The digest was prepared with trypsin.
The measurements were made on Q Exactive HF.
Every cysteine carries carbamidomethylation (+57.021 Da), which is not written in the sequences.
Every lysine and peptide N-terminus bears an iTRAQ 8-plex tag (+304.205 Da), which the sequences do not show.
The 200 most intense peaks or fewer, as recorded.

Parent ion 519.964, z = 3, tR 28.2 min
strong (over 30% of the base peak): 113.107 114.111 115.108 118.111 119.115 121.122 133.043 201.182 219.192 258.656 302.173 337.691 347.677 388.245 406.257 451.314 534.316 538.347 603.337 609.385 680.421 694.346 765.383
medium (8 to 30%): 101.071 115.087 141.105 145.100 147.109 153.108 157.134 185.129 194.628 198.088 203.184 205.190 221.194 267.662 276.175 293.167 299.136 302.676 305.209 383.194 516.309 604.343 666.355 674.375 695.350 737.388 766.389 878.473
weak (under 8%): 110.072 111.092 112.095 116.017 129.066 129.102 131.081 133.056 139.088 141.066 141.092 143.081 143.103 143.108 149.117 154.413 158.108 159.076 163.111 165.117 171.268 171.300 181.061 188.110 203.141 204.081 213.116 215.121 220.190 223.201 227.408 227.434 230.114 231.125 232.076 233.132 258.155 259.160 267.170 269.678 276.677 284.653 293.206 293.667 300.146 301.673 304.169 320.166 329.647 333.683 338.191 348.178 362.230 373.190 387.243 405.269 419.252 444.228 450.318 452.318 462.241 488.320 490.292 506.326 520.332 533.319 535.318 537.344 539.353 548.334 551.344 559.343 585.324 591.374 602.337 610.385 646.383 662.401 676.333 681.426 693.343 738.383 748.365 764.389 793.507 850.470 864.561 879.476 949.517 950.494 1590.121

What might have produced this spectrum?
TQCALAASK - confident

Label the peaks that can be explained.
b4: 765.383
reporter: 113.107
reporter: 115.108
reporter: 114.111
y2: 538.347
b3: 694.346
b2: 534.316
reporter: 118.111
imm. C(cam): 133.043
y1: 451.314
reporter: 119.115
y4: 680.421
y3: 609.385
b1: 406.257
reporter: 121.122
a4: 737.388
whole tag: 305.209
b5: 878.473
b4 M+1: 766.389
a3: 666.355
b2-H2O: 516.309
imm. Q: 101.071
b3 M+1: 695.350
y2 M+1: 539.353
y5: 793.507
y3-H2O: 591.374
y2^2: 269.678
y3 M+1: 610.385
b5 M+1: 879.476
b3-H2O: 676.333
y1 M+1: 452.318
a2: 506.326
y4 M+1: 681.426
b2 M+1: 535.318
a5: 850.470
internal AAS: 230.114

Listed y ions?
y1, y2, y3, y4 and y5.

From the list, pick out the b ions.
b1, b2, b3, b4 and b5.

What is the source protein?
Vacuolar protein sorting-associated protein 35 (VPS35, A0A452G510), residues 651 to 659; the same sequence is also encoded elsewhere (other genes: 1).